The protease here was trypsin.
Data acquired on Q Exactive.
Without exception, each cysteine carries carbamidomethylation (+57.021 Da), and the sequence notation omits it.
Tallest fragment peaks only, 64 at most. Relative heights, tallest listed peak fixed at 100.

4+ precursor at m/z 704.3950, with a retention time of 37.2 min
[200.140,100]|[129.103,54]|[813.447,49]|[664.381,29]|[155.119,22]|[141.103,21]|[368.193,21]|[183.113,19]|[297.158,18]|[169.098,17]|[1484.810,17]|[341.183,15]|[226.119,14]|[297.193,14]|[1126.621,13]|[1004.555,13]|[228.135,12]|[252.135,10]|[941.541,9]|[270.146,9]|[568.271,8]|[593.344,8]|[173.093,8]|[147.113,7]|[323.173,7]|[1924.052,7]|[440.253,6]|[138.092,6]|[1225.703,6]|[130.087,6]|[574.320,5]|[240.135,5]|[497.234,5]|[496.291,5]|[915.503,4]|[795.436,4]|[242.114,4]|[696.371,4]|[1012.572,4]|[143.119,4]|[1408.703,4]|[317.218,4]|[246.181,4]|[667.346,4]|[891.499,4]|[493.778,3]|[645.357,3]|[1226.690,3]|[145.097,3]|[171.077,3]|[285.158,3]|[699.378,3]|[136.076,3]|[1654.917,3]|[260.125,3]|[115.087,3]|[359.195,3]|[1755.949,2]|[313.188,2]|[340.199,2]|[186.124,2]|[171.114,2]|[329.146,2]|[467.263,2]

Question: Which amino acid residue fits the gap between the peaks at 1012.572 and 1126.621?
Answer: For a gap of 114.049, the match is asparagine (N), with residue mass 114.043.

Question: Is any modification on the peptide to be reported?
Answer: No modifications to list.

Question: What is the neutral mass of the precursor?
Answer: By the relation M = (m/z − 1.00728) × 4, M is 2813.551 Da.

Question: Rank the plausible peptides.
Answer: NLPAKPQAAPATAVSTAVNAKPAAGAEAVK (confidence 99%)

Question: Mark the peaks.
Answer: 200.140 -> a2; 129.103 -> y1-H2O; 813.447 -> y9; 141.103 -> int. PA-CO; 368.193 -> int. PQAA; 297.158 -> int. PQA; 169.098 -> int. PA; 1484.810 -> y16; 341.183 -> int. APAT; 226.119 -> int. PQ; 297.193 -> a3; 1126.621 -> y12; 228.135 -> b2; 252.135 -> int. PAT-H2O; 941.541 -> y10; 270.146 -> int. PAT; 593.344 -> int. PAKPQA; 173.093 -> int. AT; 147.113 -> y1; 1924.052 -> y21; 440.253 -> int. PATAV; 130.087 -> y1-NH3; 574.320 -> y6; 240.135 -> int. AAP; 497.234 -> int. PAAGAE; 795.436 -> b17++; 242.114 -> int. STA-H2O; 1012.572 -> y11; 143.119 -> int. AV-CO; 317.218 -> y3; 246.181 -> y2; 891.499 -> b9; 645.357 -> y7; 145.097 -> int. AT-CO; 285.158 -> int. AVN; 1654.917 -> y18; 260.125 -> int. STA; 359.195 -> int. TAVS; 1755.949 -> y19; 171.114 -> int. AV; 329.146 -> int. AGAE

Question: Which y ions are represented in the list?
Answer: y1, y2, y3, y6, y7, y9, y10, y11, y12, y16, y18, y19 and y21.

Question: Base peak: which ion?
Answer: That's a2 at m/z 200.140, in other words the first 2 residues (NL), charge 1+, minus CO.